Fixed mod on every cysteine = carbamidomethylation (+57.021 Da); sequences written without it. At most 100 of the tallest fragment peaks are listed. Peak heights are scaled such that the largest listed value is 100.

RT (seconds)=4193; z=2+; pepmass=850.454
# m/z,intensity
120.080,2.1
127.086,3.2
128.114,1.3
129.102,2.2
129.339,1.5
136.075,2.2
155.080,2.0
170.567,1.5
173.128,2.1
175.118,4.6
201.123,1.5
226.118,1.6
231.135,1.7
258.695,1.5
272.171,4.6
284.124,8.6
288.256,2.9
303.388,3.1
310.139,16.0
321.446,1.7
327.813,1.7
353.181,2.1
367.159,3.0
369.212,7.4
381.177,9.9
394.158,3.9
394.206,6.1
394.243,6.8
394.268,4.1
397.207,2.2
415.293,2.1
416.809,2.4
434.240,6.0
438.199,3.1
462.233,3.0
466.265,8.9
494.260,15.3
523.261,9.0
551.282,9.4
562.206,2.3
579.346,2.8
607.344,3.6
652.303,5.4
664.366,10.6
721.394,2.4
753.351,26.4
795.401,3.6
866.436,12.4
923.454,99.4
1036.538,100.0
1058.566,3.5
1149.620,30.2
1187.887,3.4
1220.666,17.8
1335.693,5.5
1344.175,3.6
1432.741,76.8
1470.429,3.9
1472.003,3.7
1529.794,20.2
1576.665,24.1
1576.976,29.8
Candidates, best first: {"LGPPDAILGITEAYNR": "almost certain, 99%"}
Chemical formula: C76H122N20O24 | Theoretical neutral mass: 1698.8941 Da | Backbone bonds with an ion: 12 of 15 | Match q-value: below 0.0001 | Observed mass: 1698.893 Da
Matched peaks: [(127.086, "internal GP-CO"), (136.075, "imm Y"), (155.080, "internal GP"), (175.118, "y1"), (284.124, "internal PDA"), (310.139, "internal PPD"), (367.159, "internal GPPD"), (381.177, "internal PPDA"), (397.207, "internal PDAI"), (462.233, "y8^2+"), (494.260, "internal PPDAI"), (523.261, "y4"), (551.282, "b6"), (607.344, "internal PPDAIL"), (652.303, "y5"), (664.366, "b7"), (753.351, "y6"), (866.436, "y7"), (923.454, "y8"), (1036.538, "y9"), (1149.620, "y10"), (1220.666, "y11"), (1335.693, "y12"), (1432.741, "y13"), (1529.794, "y14")]

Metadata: Sample origin: Schistosoma mansoni. Experimental condition: material: esophageal fragment of adult worm; time: adult, 45 days after mouse infection. For digestion, trypsin was used. Spectra from Q Exactive HF.